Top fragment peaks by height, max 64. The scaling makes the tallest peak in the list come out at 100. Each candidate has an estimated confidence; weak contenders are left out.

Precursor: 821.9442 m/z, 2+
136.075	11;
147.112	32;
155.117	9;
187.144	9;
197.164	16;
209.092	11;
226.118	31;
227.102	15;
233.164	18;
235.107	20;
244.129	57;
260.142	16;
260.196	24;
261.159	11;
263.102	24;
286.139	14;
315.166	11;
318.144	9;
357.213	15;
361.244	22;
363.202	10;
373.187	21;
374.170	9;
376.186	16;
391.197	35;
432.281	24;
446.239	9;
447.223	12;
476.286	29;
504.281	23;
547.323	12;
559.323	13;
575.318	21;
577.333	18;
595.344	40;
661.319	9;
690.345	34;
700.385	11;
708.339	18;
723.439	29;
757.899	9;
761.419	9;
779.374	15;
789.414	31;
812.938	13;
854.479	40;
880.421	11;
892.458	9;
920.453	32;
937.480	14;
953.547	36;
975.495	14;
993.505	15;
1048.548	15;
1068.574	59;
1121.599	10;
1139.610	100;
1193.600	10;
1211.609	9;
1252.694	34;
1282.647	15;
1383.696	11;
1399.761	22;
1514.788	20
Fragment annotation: 1139.610 y10 | 1068.574 y9 | 244.129 b2 | 854.479 y7 | 595.344 y5 | 953.547 y8 | 391.197 b3 | 690.345 b6 | 1252.694 y11 | 147.112 y1 | 920.453 b8 | 226.118 b2-H2O | 789.414 b7 | 723.439 y6 | 476.286 a4 | 260.196 y2 | 432.281 y4 | 263.102 internal-DF | 504.281 b4 | 1399.761 y12 | 361.244 y3 | 575.318 b5 | 373.187 b3-H2O | 1514.788 y13 | 235.107 internal-YA | 577.333 y5-H2O | 233.164 internal-FL-CO | 376.186 internal-DFL | 260.142 internal-MK | 1048.548 b9 | 227.102 b2-NH3 | 1282.647 b11 | 286.139 internal-ADV | 812.938 precursor-H2O++ | 547.323 a5 | 447.223 internal-DFLA | 700.385 y12++ | 1383.696 b12 | 136.075 Imm-Y | 261.159 internal-FL | 1193.600 b10-H2O | 1121.599 y10-H2O | 363.202 a3 | 374.170 b3-NH3 | 761.419 a7 | 1211.609 b10 | 757.899 y13++ | 892.458 a8
Candidates:
#1 KDFLADVMKYATIK (0.99)
PTMs: none
Monoisotopic mass: 1641.8800 Da
Precursor error: -3.8 ppm
Matched intensity: 85%
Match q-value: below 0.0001
Protein: Porin (Fjoh_1779, A5FJ03)
Location: 154-167
Protein's organism: Flavobacterium johnsoniae

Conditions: The sample was sourced from Flavobacterium johnsoniae UW101. Conditions of this sample: strain: UW101; extract: SDS-PAGE gel bands, trypsin digest. Digestion of the proteins employed trypsin. Acquired on Orbitrap Fusion Lumos.